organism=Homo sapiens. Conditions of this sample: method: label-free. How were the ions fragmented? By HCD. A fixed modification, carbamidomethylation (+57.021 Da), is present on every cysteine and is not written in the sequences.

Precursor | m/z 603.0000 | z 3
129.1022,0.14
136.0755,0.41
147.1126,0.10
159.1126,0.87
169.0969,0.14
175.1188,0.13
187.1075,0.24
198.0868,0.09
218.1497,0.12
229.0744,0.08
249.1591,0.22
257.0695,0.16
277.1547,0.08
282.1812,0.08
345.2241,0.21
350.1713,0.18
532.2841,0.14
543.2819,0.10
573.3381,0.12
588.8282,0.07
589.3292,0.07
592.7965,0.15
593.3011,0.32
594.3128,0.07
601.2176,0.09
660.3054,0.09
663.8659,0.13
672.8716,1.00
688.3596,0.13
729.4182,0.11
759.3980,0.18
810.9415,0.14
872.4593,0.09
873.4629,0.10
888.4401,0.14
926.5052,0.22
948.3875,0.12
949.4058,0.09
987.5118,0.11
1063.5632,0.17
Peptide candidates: {"SVYIPALHSSVQQHLK": "90%"}
Modifications: none | Error: -0.4 ppm | Backbone bonds with an ion: 7 of 15 | Species: Homo sapiens | Measured neutral mass: 1805.978 Da | Order taken from the database: S1-V2, P5-A6, S9-L15
Assignments: 147.1126 is y1 +K, 926.5052 is y8, 1063.5632 is y9 +H, 532.2841 is y9(2+), 588.8282 is y10(2+) +L, 672.8716 is y12(2+) +PA, 729.4182 is y13(2+) +I, 810.9415 is y14(2+) +Y, 187.1075 is b2 +SV, 350.1713 is b3 +Y, 129.1022 is y1-18, 663.8659 is y12-18(2+), 169.0969 is b2-18, 159.1126 is a2, 249.1591 is YI-28 internal, 277.1547 is YI internal, 282.1812 is IPA internal, 593.3011 is PALHSS internal, 136.0755 is Y immonium, 589.3292 is y10(2+) iso1